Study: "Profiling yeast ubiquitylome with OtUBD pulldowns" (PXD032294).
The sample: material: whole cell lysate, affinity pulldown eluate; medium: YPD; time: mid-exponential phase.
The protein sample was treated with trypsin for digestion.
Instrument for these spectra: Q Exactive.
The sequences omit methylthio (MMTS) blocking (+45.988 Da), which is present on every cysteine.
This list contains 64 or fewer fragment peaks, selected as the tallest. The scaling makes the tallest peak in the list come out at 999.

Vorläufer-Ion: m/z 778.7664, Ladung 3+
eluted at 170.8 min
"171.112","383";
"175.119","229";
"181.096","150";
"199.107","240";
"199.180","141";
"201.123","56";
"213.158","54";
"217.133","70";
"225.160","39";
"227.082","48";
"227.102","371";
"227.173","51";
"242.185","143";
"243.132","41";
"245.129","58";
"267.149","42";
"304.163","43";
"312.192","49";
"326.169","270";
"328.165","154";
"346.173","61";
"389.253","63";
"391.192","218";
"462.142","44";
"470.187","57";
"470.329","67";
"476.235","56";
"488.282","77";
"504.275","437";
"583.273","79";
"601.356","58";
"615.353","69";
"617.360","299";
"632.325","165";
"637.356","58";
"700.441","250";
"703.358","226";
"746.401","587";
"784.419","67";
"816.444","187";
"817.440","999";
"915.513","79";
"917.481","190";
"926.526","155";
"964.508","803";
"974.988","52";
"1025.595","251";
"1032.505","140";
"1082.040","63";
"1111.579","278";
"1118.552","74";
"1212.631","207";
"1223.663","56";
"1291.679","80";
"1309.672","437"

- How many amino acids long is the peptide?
  A total of 20 residues.

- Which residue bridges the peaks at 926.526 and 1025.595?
  The observed gap, 99.069, agrees with the residue mass of valine (V), 99.068.

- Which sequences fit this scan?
  LKFPTLPEVPTFFAEILTDR
Confidence in the match: near certain, 99%

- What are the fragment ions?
  - 171.112: int(PT-CO)
- 175.119: y(1)
- 181.096: int(PT-H2O)
- 199.107: int(PT)
- 199.180: int(IL-CO)
- 217.133: int(FP-CO)
- 225.160: b(2)-NH3
- 227.102: int(PE)
- 227.173: int(IL)
- 242.185: b(2)
- 243.132: int(EI)
- 245.129: int(FP)
- 312.192: int(PTL)
- 326.169: int(PEV)
- 328.165: int(FPT-H2O)
- 346.173: int(FPT)
- 389.253: b(3)
- 391.192: y(3)
- 504.275: y(4)
- 617.360: y(5)
- 637.356: int(PTLPEV)
- 700.441: b(6)
- 746.401: y(6)
- 817.440: y(7)
- 926.526: b(8)
- 964.508: y(8)
- 1025.595: b(9)
- 1111.579: y(9)
- 1212.631: y(10)
- 1309.672: y(11)

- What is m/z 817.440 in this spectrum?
  m/z 817.440 represents y(7), namely the last 7 residues (AEILTDR), charge 1+.

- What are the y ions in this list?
  y1, y3, y4, y5, y6, y7, y8, y9, y10 and y11.